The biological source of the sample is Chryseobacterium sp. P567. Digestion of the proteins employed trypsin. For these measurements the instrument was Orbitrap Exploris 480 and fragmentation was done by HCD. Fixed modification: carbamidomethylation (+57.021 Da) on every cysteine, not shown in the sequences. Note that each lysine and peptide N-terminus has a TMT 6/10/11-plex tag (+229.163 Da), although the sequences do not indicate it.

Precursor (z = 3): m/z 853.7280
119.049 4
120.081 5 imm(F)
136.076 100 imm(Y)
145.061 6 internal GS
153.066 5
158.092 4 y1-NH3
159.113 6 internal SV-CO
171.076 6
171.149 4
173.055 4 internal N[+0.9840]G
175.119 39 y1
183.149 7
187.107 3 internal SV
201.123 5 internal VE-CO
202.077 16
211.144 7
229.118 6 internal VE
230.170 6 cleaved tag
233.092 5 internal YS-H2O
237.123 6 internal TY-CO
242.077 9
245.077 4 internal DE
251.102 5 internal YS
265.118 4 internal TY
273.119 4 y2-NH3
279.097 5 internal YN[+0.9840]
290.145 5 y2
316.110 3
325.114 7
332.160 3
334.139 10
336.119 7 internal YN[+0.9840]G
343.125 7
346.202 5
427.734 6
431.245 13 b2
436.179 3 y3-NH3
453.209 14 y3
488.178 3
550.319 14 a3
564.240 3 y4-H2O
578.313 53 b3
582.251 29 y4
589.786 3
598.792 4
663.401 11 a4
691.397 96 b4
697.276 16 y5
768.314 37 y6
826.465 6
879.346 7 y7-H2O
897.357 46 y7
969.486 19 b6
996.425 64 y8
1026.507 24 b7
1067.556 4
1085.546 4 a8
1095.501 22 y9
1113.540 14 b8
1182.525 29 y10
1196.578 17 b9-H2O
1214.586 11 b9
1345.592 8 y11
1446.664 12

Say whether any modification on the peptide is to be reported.
Yes. Modification(s): deamidation on N6.

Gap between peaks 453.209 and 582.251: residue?
A residue mass of 129.043, that of glutamate (E), matches the observed gap of 129.042.

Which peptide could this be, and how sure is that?
SNFLYN[+0.9840]GSTYSVVEADEYDR
Match probability: 0.99

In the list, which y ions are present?
y1, y2, y3, y4, y5, y6, y7, y8, y9, y10 and y11.